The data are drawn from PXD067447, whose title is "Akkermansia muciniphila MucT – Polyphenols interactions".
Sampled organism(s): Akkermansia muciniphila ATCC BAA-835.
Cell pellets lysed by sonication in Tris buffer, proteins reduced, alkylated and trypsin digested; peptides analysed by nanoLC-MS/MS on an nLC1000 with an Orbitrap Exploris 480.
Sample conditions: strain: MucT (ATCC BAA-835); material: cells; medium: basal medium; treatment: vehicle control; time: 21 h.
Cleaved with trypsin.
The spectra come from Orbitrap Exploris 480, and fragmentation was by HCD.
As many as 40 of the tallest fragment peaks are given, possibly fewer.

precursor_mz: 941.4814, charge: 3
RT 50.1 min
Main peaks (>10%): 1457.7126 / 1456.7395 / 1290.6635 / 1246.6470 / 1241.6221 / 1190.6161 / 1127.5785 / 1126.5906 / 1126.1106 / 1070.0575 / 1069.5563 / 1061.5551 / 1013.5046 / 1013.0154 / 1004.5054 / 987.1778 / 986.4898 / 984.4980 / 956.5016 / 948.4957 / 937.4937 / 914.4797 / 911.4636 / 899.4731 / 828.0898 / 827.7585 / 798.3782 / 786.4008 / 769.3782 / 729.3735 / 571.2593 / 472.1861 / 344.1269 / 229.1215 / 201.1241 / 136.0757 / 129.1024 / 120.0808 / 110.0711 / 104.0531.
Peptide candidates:
* LDIPMDQVNLLNPDFLSKFTSETGK, probability 0.60
What each peak is: 104.0531 [imm. M] | 120.0808 [imm. F] | 129.1024 [y1-H2O+] | 201.1241 [a2+] | 229.1215 [b2+] | 769.3782 [y7+] | 827.7585 [y22+++] | 984.4980 [y9+] | 1069.5563 [y19++] | 1070.0575 [y19++ 13C] | 1456.7395 [y13+]